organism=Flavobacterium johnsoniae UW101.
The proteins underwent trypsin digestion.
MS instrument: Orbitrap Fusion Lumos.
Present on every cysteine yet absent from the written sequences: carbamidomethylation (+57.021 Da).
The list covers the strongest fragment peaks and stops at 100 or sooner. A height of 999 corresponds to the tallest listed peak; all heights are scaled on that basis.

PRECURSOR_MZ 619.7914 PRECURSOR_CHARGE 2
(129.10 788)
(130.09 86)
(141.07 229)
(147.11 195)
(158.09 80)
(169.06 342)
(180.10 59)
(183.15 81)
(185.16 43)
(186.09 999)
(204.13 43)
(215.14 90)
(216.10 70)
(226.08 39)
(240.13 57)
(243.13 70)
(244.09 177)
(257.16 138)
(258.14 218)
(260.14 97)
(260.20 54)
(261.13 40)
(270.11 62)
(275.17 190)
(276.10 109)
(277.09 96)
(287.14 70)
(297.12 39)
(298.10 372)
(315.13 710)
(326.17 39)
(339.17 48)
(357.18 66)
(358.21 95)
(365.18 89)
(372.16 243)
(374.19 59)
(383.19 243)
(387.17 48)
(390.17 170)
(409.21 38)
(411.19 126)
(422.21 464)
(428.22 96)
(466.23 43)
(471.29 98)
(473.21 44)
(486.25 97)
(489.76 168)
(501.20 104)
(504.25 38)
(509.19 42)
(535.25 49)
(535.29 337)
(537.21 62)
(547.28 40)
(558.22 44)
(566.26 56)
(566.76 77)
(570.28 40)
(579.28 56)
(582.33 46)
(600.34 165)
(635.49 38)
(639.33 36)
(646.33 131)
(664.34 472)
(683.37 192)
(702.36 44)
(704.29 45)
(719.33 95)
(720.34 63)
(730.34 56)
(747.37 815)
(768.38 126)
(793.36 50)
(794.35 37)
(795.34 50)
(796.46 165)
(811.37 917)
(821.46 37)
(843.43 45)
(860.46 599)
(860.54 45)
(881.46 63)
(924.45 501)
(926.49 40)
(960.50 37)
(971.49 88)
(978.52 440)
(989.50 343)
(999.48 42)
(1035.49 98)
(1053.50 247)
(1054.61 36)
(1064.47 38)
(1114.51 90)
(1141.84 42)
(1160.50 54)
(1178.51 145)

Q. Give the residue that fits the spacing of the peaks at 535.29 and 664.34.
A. The separation is 129.05, consistent with glutamate (E) at residue mass 129.04.

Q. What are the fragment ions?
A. y1 = 147.11, y2 = 275.17, y3 = 422.21, y4 = 535.29, y5 = 664.34, y6 = 811.37, y7 = 924.45, y8 = 1053.50, b2 = 186.09, b3 = 315.13, b4 = 428.22, b6 = 704.29, y1-H2O = 129.10, y1-NH3 = 130.09, y2-H2O = 257.16, y2-NH3 = 258.14, y3-CH4SO = 358.21, y4-CH4SO = 471.29, y5-CH4SO = 600.34, y5-H2O = 646.33, y6-CH4SO = 747.37, y6-H2O = 793.36, y7-CH4SO = 860.46, y8-CH4SO = 989.50, y8-H2O = 1035.49, b2-NH3 = 169.06, b3-H2O = 297.12, b3-NH3 = 298.10, b4-NH3 = 411.19, b5-NH3 = 558.22, a2 = 158.09, a3 = 287.14, EL-CO internal = 215.14, NE-CO internal = 216.10, NE-H2O internal = 226.08, EL internal = 243.13, NE internal = 244.09, LM(ox) internal = 261.13, M(ox)Q internal = 276.10, M(ox)E internal = 277.09, NEL-H2O internal = 339.17, NEL internal = 357.18, ELM(ox)-H2O internal = 372.16, ELM(ox) internal = 390.17, M(ox)ELM(ox) internal = 537.21

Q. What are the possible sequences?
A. ANELM(ox)ELM(ox)QK
Posterior probability: 99%
Looks chimeric with: MKPIESYEIK, 2+, precursor 619.33. Ions: b2 = 260.14, y2 = 260.20, y5 = 639.33, y6 = 768.38, y7 = 881.46, y8 = 978.52